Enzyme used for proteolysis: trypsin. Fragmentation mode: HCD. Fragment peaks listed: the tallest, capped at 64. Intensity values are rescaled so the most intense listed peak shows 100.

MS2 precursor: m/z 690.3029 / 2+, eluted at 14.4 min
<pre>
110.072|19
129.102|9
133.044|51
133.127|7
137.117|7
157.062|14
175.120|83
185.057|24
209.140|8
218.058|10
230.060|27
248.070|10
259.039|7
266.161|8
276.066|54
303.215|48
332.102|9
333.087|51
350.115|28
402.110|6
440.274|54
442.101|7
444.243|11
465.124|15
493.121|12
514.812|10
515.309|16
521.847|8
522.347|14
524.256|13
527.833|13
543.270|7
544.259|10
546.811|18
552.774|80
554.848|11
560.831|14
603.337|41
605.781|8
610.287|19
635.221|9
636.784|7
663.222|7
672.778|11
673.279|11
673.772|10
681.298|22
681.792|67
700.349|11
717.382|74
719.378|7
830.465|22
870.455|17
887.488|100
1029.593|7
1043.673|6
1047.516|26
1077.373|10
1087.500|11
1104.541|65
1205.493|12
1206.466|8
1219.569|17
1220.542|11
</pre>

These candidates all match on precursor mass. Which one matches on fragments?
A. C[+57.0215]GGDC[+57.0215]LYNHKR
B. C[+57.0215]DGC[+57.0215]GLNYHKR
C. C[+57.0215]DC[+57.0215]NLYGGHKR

Select B (C[+57.0215]DGC[+57.0215]GLNYHKR).

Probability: 99%
Fragment ions: 887.488 [y7]; 175.120 [y1]; 552.774 [y9(2+)]; 717.382 [y5]; 681.792 [prec-17(2+)]; 1104.541 [y9]; 276.066 [b2]; 440.274 [y3]; 333.087 [b3]; 133.044 [a1]; 303.215 [y2]; 603.337 [y4]; 1047.516 [y8]; 681.298 [prec-18(2+)]; 830.465 [y6]; 110.072 [immonium H]; 610.287 [y10(2+)]; 1219.569 [y10]; 870.455 [y7-17]; 465.124 [a4]; 1205.493 [b10]; 493.121 [b4]; 444.243 [y7(2+)]; 700.349 [y5-17]; 248.070 [a2]; 218.058 [int GC[+57.0215]]; 544.259 [y9-17(2+)]; 266.161 [int HK]; 663.222 [b6]; 543.270 [int NYHK]